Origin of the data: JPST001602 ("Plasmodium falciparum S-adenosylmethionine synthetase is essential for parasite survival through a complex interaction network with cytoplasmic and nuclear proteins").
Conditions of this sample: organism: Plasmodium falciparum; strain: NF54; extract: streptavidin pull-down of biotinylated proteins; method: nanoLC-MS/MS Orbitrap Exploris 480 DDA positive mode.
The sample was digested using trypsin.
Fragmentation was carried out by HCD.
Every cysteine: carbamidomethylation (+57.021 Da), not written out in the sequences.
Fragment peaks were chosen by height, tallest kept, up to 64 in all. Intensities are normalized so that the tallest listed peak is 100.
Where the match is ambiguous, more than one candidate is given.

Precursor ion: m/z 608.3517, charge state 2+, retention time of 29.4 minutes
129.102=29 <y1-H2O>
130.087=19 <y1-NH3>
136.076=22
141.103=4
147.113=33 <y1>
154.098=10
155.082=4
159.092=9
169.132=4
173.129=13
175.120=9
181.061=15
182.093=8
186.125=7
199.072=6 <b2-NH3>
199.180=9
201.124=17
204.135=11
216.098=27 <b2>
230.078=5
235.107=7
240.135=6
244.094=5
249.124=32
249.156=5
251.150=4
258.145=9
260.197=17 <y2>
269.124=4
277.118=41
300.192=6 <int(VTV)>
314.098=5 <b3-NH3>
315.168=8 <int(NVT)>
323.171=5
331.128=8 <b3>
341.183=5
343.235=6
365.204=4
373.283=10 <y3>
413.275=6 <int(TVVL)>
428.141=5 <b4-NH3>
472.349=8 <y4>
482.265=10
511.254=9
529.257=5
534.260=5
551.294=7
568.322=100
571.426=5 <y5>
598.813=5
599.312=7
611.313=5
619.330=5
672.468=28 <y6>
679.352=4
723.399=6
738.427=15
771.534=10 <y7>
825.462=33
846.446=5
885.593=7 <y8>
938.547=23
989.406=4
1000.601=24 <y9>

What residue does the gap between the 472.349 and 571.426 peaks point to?
That is a gap of 99.077, so it matches valine (V) (residue mass 99.068).

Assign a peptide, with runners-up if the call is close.
1. SQDNVTVVLIK, 99%